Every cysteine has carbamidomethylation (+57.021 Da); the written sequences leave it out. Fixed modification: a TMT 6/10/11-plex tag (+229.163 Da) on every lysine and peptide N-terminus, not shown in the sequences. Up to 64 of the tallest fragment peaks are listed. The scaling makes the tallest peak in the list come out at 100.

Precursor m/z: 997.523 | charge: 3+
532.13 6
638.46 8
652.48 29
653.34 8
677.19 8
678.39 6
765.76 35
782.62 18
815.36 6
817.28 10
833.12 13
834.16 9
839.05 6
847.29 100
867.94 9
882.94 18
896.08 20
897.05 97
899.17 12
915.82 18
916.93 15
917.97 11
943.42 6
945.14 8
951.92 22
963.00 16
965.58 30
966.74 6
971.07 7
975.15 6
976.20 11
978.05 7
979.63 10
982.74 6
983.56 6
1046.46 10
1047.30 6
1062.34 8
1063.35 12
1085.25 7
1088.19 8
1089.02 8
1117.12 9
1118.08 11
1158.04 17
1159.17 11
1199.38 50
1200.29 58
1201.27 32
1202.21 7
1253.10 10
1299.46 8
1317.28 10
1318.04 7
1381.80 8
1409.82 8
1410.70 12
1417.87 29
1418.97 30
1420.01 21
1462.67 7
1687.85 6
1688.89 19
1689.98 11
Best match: EESLEKEPEYVPWTATSGPGGIR - probable
Mods: only the fixed ones | Calculated mass: 2989.5439 Da | Cleavages seen: 7 of 22 | Protein match: Nuclear pore complex protein Nup133 (NUP133, Q8WUM0) | Position in protein: 753-775 | Taxon: Homo sapiens | Neutral mass: 2989.547 Da | Residues the ladder does not order: E1-E5, K6-E7, P8-E9, W13-T14, A15-R23
Annotation: b10^2 at 847.29 | y12 at 1199.38 | b9^2 at 765.76 | b7^2 at 652.48 | b5 at 817.28 | b12^2 at 945.14 | y16 at 1687.85 | y9 at 815.36

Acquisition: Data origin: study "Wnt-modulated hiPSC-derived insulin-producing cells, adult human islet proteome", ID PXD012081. The sample is from Homo sapiens. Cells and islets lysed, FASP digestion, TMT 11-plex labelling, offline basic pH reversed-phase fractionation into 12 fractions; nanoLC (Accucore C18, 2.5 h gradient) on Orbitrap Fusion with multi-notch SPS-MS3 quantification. Sample details: run type: fraction series; material: hiPSC-derived pancreatic endocrine cells and adult pancreatic islets (mixed in TMT pool); extract: basic pH reversed-phase peptide fraction. Peptides were produced with trypsin as the protease. Acquired on Orbitrap Fusion with CID. MS2 resolution: low (0.5 m/z tolerance).